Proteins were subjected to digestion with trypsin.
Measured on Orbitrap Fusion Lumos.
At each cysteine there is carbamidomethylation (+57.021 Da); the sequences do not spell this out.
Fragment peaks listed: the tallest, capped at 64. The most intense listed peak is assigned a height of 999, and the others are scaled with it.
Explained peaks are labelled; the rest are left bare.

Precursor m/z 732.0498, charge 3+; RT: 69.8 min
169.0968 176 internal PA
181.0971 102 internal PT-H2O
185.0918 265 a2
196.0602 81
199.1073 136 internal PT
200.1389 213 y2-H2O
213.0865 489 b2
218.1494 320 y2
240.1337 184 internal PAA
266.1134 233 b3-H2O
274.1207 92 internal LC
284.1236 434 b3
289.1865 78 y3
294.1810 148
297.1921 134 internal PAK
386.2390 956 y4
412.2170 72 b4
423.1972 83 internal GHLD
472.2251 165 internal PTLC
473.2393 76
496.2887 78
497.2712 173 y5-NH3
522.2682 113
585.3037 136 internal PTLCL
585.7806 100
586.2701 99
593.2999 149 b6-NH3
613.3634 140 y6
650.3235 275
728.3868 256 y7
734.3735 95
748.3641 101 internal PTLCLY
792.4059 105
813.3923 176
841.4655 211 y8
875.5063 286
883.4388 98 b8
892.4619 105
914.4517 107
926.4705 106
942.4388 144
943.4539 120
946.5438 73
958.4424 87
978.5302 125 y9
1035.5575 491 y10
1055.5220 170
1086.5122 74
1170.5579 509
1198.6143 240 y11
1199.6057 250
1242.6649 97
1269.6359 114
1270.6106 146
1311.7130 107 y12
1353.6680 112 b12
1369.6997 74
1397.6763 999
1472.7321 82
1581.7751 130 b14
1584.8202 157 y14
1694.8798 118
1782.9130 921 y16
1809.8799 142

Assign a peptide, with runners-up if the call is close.
1. DPAKPTLCLYGHLDVQPAAK | 99%

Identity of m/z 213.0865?
m/z 213.0865: b2, the first 2 residues (DP), charge 1+.

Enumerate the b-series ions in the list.
b2, b3, b4, b8, b12 and b14.